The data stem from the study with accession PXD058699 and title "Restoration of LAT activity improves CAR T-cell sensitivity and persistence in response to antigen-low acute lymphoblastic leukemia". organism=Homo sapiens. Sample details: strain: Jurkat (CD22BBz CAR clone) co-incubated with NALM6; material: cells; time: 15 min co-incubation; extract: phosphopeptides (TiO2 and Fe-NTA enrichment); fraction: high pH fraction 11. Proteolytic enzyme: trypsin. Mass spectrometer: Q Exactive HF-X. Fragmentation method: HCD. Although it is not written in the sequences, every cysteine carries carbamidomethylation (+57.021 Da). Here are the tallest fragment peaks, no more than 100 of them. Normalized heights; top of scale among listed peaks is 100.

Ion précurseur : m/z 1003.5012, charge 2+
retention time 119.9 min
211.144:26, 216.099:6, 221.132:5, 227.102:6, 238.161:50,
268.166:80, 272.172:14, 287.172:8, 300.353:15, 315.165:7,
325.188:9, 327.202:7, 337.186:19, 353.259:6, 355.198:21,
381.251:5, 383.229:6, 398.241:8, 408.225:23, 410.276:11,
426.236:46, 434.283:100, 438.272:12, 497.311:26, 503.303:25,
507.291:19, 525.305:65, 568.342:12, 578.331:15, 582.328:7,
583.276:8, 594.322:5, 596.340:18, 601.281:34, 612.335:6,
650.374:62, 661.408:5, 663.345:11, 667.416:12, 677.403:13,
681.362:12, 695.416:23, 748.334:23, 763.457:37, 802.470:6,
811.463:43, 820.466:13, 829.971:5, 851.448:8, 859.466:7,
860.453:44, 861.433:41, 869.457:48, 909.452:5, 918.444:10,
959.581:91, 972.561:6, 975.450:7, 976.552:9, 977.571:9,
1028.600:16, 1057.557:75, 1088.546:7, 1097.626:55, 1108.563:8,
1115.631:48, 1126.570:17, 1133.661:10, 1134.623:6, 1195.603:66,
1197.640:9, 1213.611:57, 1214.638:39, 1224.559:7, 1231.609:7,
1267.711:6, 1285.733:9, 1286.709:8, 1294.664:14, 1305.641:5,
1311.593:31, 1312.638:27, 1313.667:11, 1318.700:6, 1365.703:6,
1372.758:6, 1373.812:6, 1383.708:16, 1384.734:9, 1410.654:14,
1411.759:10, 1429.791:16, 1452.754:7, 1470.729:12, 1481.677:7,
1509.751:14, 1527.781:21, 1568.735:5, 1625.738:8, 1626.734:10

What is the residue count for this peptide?
19 residues long.

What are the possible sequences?
GLPLGSAVSS[+79.9663]PVLFS[+79.9663]PVGR[+6.0201]
Posterior probability: 0.99
Other possibilities: none in contention

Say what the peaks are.
int. LP at 211.144 | int. GSA at 216.099 | y2-NH3 at 221.132 | y2 at 238.161 | b3 at 268.166 | int. GSAV at 315.165 | int. PLGS at 355.198 | b4 at 381.251 | a5 at 410.276 | int. PLGSA at 426.236 | y4 at 434.283 | b5 at 438.272 | a6 at 497.311 | y5-H3PO4 at 503.303 | b6-H2O at 507.291 | b6 at 525.305 | a7 at 568.342 | b7-H2O at 578.331 | y5-H2O at 583.276 | b7 at 596.340 | y5 at 601.281 | y6-H3PO4 at 650.374 | a8 at 667.416 | b8-H2O at 677.403 | b8 at 695.416 | y7-H3PO4 at 763.457 | y7 at 861.433 | y17-H3PO4^2 at 869.457 | y17^2 at 918.444 | y9-H3PO4 at 959.581 | y9 at 1057.557 | y10-H3PO4 at 1126.570 | y11-H3PO4 at 1213.611 | y10 at 1224.559 | y11 at 1311.593 | y13-H3PO4 at 1383.708 | y12 at 1410.654 | y13 at 1481.677 | y15-H3PO4 at 1527.781 | y14 at 1568.735 | y15 at 1625.738 | y15 M+1 at 1626.734

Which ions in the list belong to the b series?
b3, b4, b5, b6, b7 and b8.

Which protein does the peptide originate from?
Nuclear pore complex protein Nup133 (NUP133, Q8WUM0), residues 36 to 54.

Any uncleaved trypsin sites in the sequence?
No missed cleavages.

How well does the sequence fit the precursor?
The theoretical value, m/z 1003.4964, yields a relative error of +4.8 ppm.